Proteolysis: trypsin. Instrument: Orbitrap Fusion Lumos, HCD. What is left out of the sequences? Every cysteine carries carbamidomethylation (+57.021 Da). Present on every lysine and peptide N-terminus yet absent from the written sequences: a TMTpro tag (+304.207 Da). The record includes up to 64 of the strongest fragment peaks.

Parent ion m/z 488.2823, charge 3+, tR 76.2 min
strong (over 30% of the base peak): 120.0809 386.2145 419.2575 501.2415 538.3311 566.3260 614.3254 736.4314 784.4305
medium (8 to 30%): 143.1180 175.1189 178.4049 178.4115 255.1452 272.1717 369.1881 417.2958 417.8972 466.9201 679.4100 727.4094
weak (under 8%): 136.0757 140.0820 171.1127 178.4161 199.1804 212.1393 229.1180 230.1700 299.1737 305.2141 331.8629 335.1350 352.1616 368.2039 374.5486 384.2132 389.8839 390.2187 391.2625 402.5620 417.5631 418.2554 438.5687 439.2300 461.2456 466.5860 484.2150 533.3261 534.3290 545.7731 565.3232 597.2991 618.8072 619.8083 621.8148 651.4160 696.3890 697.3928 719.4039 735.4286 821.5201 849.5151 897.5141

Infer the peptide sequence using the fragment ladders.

Given a precursor m/z of 488.2823 and a charge of 3+, the neutral mass equals 1461.825 Da.

y fragments, read from the C-terminus, starting with one water and one proton (19.018):
y1 175.1189: +156.1011 = R
y2 272.1717: +97.0528 = P
y3 386.2145: +114.0428 = N
y4 501.2415: +115.0270 = D
y5 614.3254: +113.0839 = L/I
y6 727.4094: +113.0840 = L/I
y7 784.4305: +57.0211 = G
y8 897.5141: +113.0836 = L/I
Last y ion to whole peptide (MH+): 565.32 = a gap that fits F + N, after taking off the terminal +304.21 (order open)

b series (read from the N-terminus; start 1.007, a proton):
b1 419.2575: +418.2502 = N with the terminal +304.21
b2 566.3260: +147.0685 = F
b3 679.4100: +113.0840 = L/I
b4 736.4314: +57.0214 = G
b5 849.5151: +113.0837 = L/I

Peptide match NFLGLLDNPR; calc. mass 1461.826 Da. The ladders do not distinguish L from I.

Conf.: 0.99
Ions assigned: {"y1": 175.1189, "y2": 272.1717, "y3": 386.2145, "y4": 501.2415, "y5": 614.3254, "y6": 727.4094, "y7": 784.4305, "y8": 897.5141, "b1": 419.2575, "b2": 566.3260, "b3": 679.4100, "b4": 736.4314, "b5": 849.5151, "y2-NH3": 255.1452, "y3-H2O": 368.2039, "y3-NH3": 369.1881, "y4-NH3": 484.2150, "y5-NH3": 597.2991, "b4-NH3": 719.4039, "a1": 391.2625, "a2": 538.3311, "a3": 651.4160, "a5": 821.5201, "int. LG-CO": 143.1180, "int. LG": 171.1127, "int. LD": 229.1180, "imm(F)": 120.0809, "whole tag": 305.2141}